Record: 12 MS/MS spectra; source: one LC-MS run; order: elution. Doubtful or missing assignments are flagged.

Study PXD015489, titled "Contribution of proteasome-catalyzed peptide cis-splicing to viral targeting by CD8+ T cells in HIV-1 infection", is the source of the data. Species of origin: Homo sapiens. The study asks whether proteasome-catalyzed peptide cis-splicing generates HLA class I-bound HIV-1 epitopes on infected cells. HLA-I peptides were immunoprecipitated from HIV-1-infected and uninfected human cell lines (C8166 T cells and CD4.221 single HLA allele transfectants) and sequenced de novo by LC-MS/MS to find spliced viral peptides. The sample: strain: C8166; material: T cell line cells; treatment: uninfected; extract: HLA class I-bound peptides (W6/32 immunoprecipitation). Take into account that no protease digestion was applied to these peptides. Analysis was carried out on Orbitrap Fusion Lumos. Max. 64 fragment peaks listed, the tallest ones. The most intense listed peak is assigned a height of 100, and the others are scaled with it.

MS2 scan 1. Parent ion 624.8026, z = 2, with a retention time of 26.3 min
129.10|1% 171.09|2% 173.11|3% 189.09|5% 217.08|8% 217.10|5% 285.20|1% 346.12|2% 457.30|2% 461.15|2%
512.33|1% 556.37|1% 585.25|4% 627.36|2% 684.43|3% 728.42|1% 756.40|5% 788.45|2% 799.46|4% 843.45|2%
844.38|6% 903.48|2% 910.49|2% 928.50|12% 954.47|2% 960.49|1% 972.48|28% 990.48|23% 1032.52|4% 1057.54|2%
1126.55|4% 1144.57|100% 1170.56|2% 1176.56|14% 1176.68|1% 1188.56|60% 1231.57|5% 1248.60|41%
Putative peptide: unidentified

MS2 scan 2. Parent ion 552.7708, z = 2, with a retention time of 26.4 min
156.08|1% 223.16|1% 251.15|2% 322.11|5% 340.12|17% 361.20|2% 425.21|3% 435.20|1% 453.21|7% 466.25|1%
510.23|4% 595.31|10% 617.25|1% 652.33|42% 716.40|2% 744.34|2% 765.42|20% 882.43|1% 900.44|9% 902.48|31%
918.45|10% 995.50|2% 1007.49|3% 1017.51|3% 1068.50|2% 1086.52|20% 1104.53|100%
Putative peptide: unassigned

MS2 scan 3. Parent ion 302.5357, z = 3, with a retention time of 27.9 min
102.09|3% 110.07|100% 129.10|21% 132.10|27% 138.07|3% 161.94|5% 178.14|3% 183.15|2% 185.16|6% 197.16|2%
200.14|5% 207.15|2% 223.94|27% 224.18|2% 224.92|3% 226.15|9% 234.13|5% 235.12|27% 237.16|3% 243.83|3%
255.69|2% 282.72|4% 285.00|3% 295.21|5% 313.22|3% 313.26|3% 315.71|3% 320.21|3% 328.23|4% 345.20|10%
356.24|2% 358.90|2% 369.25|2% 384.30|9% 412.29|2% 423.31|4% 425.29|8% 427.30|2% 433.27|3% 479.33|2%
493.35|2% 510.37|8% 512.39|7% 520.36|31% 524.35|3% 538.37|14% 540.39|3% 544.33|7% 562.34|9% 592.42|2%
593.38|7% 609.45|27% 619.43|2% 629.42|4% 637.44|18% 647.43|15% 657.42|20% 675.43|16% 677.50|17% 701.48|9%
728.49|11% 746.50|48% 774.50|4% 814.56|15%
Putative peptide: not identified

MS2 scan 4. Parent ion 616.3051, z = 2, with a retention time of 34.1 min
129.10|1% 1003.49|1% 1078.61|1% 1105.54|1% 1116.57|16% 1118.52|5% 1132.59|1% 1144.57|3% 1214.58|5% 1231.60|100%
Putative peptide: unidentified

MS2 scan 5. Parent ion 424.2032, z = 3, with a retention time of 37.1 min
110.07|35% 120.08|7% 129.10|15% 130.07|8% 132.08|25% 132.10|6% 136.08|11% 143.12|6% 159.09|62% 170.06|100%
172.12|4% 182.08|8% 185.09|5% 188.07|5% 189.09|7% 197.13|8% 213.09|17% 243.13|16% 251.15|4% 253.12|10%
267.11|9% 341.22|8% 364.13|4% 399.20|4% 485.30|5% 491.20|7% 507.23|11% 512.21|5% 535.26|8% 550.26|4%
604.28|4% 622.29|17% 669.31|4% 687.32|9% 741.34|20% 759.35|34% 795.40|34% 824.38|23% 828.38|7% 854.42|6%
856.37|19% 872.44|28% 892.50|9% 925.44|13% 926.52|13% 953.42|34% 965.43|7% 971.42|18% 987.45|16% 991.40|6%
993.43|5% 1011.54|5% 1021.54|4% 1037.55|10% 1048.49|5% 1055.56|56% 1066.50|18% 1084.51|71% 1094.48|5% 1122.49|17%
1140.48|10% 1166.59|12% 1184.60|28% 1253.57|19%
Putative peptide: WPDLHSHHEL
Probability correct: 0.99
Peak identities: 132.10 is y1, 535.26 is y4, 622.29 is y5, 759.35 is y6, 872.44 is y7, 987.45 is y8, 1084.51 is y9, 243.13 is y2-H2O, 604.28 is y5-H2O, 741.34 is y6-H2O, 854.42 is y7-H2O, 1066.50 is y9-H2O, 491.20 is int SHHE, 550.26 is int PDLHS, 687.32 is int PDLHSH, 110.07 is immonium H, 159.09 is immonium W

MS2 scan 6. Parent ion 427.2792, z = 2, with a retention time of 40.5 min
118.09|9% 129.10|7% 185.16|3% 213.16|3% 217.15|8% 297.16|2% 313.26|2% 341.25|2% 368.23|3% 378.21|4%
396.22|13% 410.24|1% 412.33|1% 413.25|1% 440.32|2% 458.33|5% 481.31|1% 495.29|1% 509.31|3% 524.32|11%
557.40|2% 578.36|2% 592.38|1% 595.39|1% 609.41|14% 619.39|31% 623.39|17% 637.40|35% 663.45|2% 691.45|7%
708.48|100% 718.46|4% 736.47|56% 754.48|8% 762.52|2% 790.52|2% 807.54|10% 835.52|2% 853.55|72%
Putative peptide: [Gln->pyro-Glu]-QGKVKLVV
Probability correct: 0.90
Peak identities: 118.09 is y1, 217.15 is y2, 458.33 is y4, 557.40 is y5, 297.16 is b3, 396.22 is b4, 524.32 is b5, 637.40 is b6, 736.47 is b7, 440.32 is y4-H2O, 378.21 is b4-H2O, 619.39 is b6-H2O, 718.46 is b7-H2O, 368.23 is a4, 609.41 is a6, 708.48 is a7, 853.55 is precursor, 185.16 is int LV-CO, 213.16 is int LV, 341.25 is int VKL

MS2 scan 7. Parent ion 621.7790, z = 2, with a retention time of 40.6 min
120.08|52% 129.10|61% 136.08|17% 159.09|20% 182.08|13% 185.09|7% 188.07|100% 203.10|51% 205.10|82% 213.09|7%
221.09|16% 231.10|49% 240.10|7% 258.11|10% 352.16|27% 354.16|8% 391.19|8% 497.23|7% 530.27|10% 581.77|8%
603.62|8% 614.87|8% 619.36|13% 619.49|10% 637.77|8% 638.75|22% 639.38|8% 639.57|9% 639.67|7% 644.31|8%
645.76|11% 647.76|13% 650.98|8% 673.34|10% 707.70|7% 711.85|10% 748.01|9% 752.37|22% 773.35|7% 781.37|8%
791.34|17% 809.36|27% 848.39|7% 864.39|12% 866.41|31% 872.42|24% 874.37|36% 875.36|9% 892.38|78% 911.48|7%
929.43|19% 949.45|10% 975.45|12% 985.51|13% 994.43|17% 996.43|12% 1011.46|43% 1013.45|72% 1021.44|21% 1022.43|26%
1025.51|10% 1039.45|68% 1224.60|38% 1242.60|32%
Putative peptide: unknown

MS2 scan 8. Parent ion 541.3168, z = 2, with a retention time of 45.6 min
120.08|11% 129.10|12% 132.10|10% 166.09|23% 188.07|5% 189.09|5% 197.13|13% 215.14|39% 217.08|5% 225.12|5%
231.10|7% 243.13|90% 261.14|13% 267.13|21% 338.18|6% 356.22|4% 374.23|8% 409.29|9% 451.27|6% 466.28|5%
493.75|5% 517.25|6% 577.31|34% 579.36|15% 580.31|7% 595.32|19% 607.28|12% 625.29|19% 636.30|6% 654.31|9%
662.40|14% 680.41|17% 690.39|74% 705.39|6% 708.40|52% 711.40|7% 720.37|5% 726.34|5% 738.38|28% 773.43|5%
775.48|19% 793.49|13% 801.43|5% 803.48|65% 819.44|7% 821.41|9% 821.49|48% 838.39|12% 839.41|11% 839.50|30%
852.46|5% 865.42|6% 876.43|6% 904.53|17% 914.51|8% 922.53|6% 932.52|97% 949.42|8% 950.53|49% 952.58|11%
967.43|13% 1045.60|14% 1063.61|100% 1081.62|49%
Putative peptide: ELKSHILEL
Probability correct: 0.98
Peak identities: 132.10 is y1, 261.14 is y2, 374.23 is y3, 711.40 is y6, 839.50 is y7, 952.58 is y8, 243.13 is b2, 595.32 is b5, 708.40 is b6, 821.49 is b7, 950.53 is b8, 356.22 is y3-H2O, 225.12 is b2-H2O, 577.31 is b5-H2O, 690.39 is b6-H2O, 803.48 is b7-H2O, 932.52 is b8-H2O, 215.14 is a2, 680.41 is a6, 793.49 is a7, 922.53 is a8, 1081.62 is precursor, 338.18 is int SHI, 451.27 is int SHIL, 466.28 is int LKSH

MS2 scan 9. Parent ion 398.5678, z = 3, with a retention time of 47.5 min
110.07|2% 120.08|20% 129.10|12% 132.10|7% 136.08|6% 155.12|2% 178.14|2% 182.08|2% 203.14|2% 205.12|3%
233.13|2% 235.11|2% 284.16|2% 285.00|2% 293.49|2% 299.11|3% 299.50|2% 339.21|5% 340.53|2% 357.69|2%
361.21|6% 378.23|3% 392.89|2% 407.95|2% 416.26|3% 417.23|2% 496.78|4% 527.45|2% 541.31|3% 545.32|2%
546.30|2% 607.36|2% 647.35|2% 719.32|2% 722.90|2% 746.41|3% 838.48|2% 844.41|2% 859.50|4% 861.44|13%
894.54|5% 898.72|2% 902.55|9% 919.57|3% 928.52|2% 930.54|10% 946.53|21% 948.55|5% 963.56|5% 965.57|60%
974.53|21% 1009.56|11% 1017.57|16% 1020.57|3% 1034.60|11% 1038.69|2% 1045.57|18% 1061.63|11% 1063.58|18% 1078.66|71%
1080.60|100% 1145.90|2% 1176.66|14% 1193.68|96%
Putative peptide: unknown

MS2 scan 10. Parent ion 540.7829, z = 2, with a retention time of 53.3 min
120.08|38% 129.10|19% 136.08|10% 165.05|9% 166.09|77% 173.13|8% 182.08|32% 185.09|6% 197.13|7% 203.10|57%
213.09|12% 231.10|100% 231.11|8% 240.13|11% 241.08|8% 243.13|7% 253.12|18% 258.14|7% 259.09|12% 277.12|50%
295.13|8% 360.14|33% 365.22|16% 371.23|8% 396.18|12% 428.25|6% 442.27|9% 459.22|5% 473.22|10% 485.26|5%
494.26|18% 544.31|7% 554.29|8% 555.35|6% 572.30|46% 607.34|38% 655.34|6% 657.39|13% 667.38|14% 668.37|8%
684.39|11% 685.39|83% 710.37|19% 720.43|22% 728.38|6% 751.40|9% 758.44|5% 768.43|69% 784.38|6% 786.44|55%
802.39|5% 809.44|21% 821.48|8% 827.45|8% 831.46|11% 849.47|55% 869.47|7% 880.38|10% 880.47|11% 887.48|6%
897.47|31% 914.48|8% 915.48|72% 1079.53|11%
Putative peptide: LSAGDKLTEF
Probability correct: 0.85
Peak identities: 166.09 is y1, 295.13 is y2, 396.18 is y3, 572.30 is b6, 685.39 is b7, 786.44 is b8, 915.48 is b9, 277.12 is y2-H2O, 554.29 is b6-H2O, 667.38 is b7-H2O, 768.43 is b8-H2O, 897.47 is b9-H2O, 173.13 is a2, 544.31 is a6, 657.39 is a7, 758.44 is a8, 887.48 is a9, 120.08 is immonium F
Likely interfering peptide: TEEILEKAF, 2+, precursor 540.29. Ions: 231.10 is b2, 360.14 is b3, 365.22 is y3, 473.22 is b4, 494.26 is y4, 607.34 is y5, 720.43 is y6, 849.47 is y7, 914.48 is b8

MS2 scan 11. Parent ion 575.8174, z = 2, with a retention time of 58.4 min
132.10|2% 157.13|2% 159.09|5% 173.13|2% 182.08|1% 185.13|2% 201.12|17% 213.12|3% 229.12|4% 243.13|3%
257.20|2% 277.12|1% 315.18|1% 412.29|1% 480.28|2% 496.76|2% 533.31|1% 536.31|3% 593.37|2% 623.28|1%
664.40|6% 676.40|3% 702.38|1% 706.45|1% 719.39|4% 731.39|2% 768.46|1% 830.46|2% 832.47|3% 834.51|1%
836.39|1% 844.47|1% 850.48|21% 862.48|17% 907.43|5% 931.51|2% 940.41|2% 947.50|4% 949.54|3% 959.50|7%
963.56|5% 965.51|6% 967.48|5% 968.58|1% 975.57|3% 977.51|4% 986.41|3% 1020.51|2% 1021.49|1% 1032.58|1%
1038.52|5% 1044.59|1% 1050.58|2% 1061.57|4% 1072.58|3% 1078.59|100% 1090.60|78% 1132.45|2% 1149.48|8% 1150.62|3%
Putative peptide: no reliable match
Several fragments fit a peptide of similar m/z: VTDGAILGKLY, 2+, precursor 575.33. Ions: 182.08 is y1, 201.12 is b2, 480.28 is y4, 593.37 is y5, 706.45 is y6, 834.51 is y8, 949.54 is y9, 968.58 is b10, 1050.58 is y10

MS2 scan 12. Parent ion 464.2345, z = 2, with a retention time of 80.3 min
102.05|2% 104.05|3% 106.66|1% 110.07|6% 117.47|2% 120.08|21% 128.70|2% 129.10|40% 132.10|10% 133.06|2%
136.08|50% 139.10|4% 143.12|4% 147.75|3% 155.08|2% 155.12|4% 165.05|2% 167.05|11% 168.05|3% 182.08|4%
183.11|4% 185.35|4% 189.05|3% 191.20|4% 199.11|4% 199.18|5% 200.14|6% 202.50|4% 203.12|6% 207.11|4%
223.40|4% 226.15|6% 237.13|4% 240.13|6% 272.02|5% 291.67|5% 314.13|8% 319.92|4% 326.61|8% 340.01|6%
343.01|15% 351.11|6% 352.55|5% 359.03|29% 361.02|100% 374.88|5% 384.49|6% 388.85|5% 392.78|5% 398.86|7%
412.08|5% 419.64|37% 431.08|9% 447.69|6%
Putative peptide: no peptide assigned